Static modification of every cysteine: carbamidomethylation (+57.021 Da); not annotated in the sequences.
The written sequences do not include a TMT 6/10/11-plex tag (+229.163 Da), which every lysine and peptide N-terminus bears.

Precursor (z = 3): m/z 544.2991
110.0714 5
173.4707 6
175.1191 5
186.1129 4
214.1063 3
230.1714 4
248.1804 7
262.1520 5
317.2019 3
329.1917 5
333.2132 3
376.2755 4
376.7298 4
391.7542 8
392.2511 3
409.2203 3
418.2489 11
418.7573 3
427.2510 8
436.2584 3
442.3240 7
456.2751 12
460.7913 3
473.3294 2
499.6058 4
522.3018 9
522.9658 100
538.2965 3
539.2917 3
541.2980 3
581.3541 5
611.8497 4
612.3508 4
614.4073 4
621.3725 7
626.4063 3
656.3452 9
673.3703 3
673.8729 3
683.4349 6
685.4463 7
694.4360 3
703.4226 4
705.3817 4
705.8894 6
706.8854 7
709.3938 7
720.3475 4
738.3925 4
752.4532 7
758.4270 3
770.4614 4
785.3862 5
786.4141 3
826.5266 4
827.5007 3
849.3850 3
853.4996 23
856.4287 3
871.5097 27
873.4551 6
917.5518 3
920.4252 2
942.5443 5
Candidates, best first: {"DM[Oxidation]LDEALLRPGR": 0.90}
Molecular formula: C66[13C]4H120N19[15N]O22S
Precursor error: +2.7 ppm
Matched intensity: 40%
Protein's organism: Chlamydomonas reinhardtii
Annotation: precursor-CH4SO+++ 522.9658 | y8++ 456.2751 | b4-CH4SO 656.3452 | y7++ 391.7542 | y3 329.1917 | y5-NH3 581.3541 | y1 175.1191 | b5-CH4SO 785.3862 | b4 720.3475 | tag ion 230.1714 | a1 317.2019 | b6-CH4SO 856.4287 | y6-NH3 694.4360 | b5 849.3850 | precursor-H2O+++ 538.2965 | b6 920.4252

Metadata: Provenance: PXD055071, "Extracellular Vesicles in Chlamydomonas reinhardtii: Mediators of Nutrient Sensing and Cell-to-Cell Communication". The biological material was derived from Chlamydomonas reinhardtii. Sample details: material: extracellular vesicles from culture medium. Proteins were cut into peptides with trypsin. The mass spectrometer used was Orbitrap Fusion, with HCD as the fragmentation method.